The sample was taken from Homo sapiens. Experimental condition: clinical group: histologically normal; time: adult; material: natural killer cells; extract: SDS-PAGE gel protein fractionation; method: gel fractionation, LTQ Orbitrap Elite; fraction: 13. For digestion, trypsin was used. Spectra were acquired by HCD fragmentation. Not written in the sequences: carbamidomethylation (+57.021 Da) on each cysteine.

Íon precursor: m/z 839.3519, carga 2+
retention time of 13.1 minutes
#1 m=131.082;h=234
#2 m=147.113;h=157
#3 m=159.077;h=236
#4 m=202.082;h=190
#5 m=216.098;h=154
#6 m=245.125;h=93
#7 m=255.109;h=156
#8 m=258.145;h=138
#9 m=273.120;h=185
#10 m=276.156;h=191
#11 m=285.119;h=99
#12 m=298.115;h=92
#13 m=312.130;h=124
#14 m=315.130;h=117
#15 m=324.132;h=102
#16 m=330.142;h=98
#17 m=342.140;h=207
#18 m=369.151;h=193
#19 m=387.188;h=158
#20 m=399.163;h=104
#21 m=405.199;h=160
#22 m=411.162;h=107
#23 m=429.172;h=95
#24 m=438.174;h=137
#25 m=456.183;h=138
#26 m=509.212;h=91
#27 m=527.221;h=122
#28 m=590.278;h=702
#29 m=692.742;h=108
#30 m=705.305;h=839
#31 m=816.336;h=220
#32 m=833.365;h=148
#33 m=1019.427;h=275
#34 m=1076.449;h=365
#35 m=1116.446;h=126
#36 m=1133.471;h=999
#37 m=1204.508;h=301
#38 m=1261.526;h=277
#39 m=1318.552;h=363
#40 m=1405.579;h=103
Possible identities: {"SAGGSGGAGGGEQN[+0.9840]GQEEK": "very strong, 98%"}
Formula: C63H100N22O32 | Calculated mass: 1676.6874 Da | Matched intensity: 87% | From protein: Mothers against decapentaplegic homolog 2 (SMAD2, Q15796) | Residues: 21-39 | Precursor neutral mass: 1676.689 Da | Stretches of unproven order: S1-A2, G11-E12, G15-Q16
Assigned peaks: 131.082 a2, 147.113 y1, 159.077 b2, 202.082 int. GGS, 216.098 b3, 245.125 a4, 255.109 b4-H2O, 258.145 y2-H2O, 273.120 b4, 276.156 y2, 315.130 int. GEQ, 342.140 b5-H2O, 387.188 y3-H2O, 399.163 b6-H2O, 405.199 y3, 429.172 int. QN[+0.9840]GQ, 456.183 b7-H2O, 527.221 b8-H2O, 590.278 y5, 705.305 y6, 816.336 y7-NH3, 833.365 y7, 1019.427 y9, 1076.449 y10, 1116.446 y11-NH3, 1133.471 y11, 1204.508 y12, 1261.526 y13, 1318.552 y14, 1405.579 y15